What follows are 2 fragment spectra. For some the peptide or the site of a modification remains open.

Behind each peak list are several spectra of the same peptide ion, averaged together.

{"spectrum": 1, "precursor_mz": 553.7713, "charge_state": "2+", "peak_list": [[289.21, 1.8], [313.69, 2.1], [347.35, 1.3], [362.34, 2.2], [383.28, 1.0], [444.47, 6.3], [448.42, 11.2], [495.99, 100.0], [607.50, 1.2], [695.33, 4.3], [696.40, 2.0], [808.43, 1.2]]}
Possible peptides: {"LSLS[Phospho]HSLNR": "65%", "LS[Phospho]LSHSLNR": "30%", "LSLSHS[Phospho]LNR": "5%"}
Annotated peaks, taking the likeliest candidate:
  448.42 y8-H3PO4²⁺
  695.33 y6-H3PO4
  313.69 y5²⁺
  696.40 y6-H3PO4 M+1
  289.21 y2
  607.50 b6-H3PO4
  808.43 y7-H3PO4
  383.28 b4-H3PO4

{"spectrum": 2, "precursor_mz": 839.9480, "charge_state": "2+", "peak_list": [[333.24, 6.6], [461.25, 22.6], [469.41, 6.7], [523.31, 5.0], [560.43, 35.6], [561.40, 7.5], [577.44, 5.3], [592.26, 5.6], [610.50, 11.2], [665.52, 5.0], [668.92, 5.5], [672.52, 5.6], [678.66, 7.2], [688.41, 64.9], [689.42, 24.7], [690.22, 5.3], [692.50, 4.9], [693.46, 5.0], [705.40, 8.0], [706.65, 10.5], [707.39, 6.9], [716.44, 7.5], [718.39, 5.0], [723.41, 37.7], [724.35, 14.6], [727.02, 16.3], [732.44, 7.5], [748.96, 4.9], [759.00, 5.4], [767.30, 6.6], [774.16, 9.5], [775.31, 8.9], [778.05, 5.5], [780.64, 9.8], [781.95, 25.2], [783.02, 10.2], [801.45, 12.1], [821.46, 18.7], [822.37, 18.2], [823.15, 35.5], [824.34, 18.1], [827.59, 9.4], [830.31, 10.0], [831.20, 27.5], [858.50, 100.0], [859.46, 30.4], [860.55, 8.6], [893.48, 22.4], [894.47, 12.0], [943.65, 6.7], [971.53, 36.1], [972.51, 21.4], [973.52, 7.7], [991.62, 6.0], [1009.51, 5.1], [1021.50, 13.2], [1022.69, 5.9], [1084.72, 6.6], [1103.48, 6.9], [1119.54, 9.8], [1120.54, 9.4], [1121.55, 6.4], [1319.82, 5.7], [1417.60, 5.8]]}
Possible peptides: {"ILS[Phospho]NSIIGLQVQASR": "70%", "ILSNS[Phospho]IIGLQVQASR": "30%"}
Annotated peaks, taking the likeliest candidate:
  858.50 y8
  688.41 y6
  723.41 b7-H3PO4
  971.53 y9
  560.43 y5
  859.46 y8 M+1
  831.20 parent-H2O²⁺
  689.42 y6 M+1
  461.25 y4
  893.48 b9-H3PO4
  972.51 y9 M+1
  821.46 b7
  727.02 y13²⁺
  724.35 b7-H3PO4 M+1
  1021.50 b10-H3PO4
  801.45 y7
  894.47 b9-H3PO4 M+1
  610.50 b6-H3PO4
  1119.54 b10
  561.40 y5 M+1
  333.24 y3
  1084.72 y10
  991.62 b9
  1022.69 b10-H3PO4 M+1
  1319.82 b13-H3PO4

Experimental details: The origin of the sample is Plasmodium falciparum. Fragmentation method: CID. Fragment masses are of low resolution, good to about 0.5 m/z.